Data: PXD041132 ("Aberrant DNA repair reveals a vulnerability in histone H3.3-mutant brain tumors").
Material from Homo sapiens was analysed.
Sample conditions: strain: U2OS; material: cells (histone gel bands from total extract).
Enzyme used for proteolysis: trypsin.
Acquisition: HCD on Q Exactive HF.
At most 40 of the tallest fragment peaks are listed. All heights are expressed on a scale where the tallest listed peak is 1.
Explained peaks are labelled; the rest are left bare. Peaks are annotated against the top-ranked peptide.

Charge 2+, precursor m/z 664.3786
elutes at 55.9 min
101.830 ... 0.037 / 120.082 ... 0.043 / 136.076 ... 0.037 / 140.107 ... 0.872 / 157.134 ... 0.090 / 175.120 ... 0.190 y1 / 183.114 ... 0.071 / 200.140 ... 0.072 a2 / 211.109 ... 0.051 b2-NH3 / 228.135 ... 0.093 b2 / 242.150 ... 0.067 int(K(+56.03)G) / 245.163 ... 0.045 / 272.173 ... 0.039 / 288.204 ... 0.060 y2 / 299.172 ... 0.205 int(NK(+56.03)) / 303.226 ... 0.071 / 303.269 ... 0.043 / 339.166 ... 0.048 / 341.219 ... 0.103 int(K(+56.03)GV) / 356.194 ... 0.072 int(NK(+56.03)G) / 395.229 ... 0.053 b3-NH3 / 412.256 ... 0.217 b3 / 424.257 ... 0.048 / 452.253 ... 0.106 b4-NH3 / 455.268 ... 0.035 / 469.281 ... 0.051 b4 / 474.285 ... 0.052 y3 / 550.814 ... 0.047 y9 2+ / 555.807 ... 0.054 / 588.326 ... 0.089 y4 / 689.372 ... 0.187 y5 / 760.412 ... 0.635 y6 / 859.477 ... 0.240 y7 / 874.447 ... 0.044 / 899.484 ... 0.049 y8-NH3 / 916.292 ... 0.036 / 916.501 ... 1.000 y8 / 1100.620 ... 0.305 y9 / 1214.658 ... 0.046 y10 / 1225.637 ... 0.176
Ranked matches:
1. INK(+56.03)GVATNWLR 90%
PTMs: propionylation on K3
Elemental formula: C60H98N18O16
Calculated monoisotopic mass: 1326.7408 Da
Explained intensity: 69%
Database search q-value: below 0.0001
Organism: Homo sapiens